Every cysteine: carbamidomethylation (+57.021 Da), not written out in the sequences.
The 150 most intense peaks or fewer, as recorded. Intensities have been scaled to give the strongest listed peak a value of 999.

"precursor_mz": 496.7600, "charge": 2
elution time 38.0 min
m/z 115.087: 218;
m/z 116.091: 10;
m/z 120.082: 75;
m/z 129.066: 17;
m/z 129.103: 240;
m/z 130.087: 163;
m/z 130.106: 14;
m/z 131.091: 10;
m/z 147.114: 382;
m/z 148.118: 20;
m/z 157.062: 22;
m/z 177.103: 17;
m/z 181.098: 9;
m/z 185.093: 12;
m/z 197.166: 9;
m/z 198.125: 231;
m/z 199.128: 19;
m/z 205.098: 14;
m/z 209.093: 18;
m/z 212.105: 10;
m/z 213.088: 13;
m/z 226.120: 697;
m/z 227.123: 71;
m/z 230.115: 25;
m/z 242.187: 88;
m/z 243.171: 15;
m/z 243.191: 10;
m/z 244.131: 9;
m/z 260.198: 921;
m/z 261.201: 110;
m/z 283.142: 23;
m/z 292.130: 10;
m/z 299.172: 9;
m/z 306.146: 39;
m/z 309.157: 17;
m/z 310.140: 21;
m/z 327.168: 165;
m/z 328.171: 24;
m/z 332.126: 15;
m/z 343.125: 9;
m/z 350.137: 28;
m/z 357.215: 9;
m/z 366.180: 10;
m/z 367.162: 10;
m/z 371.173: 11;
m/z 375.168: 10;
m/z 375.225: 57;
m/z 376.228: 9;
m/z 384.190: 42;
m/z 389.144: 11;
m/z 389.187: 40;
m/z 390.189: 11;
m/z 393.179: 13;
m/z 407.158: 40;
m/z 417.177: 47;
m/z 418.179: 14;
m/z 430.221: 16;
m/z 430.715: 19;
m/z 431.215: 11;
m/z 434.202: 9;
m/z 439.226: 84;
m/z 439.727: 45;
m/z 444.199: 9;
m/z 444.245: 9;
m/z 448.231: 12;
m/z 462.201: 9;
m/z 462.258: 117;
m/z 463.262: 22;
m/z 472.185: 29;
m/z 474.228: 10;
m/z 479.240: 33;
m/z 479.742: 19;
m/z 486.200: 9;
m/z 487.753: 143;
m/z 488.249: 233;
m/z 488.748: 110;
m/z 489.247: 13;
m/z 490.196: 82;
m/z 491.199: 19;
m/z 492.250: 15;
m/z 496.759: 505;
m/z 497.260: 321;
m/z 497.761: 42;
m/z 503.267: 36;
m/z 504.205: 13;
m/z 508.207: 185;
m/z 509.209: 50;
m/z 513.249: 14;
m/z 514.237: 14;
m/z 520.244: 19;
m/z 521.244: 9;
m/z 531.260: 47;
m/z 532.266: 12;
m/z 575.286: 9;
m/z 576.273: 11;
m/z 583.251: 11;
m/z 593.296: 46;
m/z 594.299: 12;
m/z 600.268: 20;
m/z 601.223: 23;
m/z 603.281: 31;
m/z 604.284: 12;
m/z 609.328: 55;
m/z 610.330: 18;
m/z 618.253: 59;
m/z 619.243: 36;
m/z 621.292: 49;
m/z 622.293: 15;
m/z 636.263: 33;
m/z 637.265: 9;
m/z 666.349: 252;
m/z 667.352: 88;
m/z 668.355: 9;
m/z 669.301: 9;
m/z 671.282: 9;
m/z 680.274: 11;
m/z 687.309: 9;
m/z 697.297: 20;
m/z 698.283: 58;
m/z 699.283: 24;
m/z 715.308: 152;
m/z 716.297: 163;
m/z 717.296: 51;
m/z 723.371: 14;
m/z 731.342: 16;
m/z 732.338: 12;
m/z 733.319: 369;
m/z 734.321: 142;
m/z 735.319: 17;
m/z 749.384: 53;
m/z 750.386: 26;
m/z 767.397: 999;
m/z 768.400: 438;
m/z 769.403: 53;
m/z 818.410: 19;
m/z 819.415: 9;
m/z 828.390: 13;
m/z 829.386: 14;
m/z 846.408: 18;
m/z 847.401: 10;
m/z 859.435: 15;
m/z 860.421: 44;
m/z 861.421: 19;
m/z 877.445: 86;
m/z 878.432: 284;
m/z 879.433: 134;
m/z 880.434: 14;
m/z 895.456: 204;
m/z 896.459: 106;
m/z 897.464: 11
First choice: PQTGFSDIK, probability 99%
Modified residues: none
Formula: C44H69N11O15
Monoisotopic mass: 991.4975 Da
Backbone bonds with an ion: 8 of 8
Source protein: Protein kinase C zeta type (PRKCZ, Q05513)
Residues: 505-513
Species: Homo sapiens
Order taken from the database: none
Peak labels: 767.40 (y7) | 260.20 (y2) | 226.12 (b2) | 496.76 (prec^2) | 768.40 (y7 M+1) | 147.11 (y1) | 733.32 (b7) | 497.26 (prec^2 M+1) | 878.43 (y8-17) | 666.35 (y6) | 129.10 (y1-18) | 488.25 (prec-17^2) | 198.13 (a2) | 895.46 (y8) | 327.17 (b3) | 716.30 (b7-17) | 130.09 (y1-17) | 715.31 (b7-18) | 487.75 (prec-18^2) | 734.32 (b7 M+1) | 879.43 (y8-17 M+1) | 462.26 (y4) | 261.20 (y2 M+1) | 488.75 (prec-17^2 M+1) | 896.46 (y8 M+1) | 242.19 (y2-18) | 667.35 (y6 M+1) | 877.45 (y8-18) | 439.23 (y8-18^2) | 120.08 (imm(F)) | 227.12 (b2 M+1) | 375.23 (y3) | 609.33 (y5) | 749.38 (y7-18) | 769.40 (y7 M+2) | 717.30 (b7-17 M+1) | 531.26 (b5) | 439.73 (y8-18^2 M+1) | 384.19 (b4) | 497.76 (prec^2 M+2) | 407.16 (internal GFSD) | 306.15 (internal TGF) | 503.27 (a5) | 350.14 (internal FSD) | 750.39 (y7-18 M+1) | 230.12 (internal QT) | 328.17 (b3 M+1) | 463.26 (y4 M+1) | 310.14 (b3-17) | 148.12 (y1 M+1) | 199.13 (a2 M+1) | 818.41 (a8) | 846.41 (b8) | 209.09 (b2-17) | 610.33 (y5 M+1) | 177.10 (internal GF-28) | 735.32 (b7 M+2) | 309.16 (b3-18) | 332.13 (internal FSD-18) | 243.17 (y2-17) | 880.43 (y8-17 M+2) | 130.11 (y1-18 M+1) | 513.25 (b5-18) | 205.10 (internal GF) | 514.24 (b5-17) | 489.25 (prec-17^2 M+2) | 828.39 (b8-18) | 393.18 (internal TGFS) | 532.27 (b5 M+1) | 448.23 (y8^2) | 897.46 (y8 M+2) | 366.18 (b4-18) | 212.11 (internal QT-18) | 367.16 (b4-17) | 131.09 (y1-17 M+1) | 243.19 (y2-18 M+1) | 292.13 (internal GFS) | 376.23 (y3 M+1) | 299.17 (a3) | 444.25 (y4-18) | 357.22 (y3-18) | 668.36 (y6 M+2) | 819.42 (a8 M+1)

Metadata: Species of origin: Homo sapiens. The peptides come from proteins digested with trypsin. The data were collected using HCD fragmentation.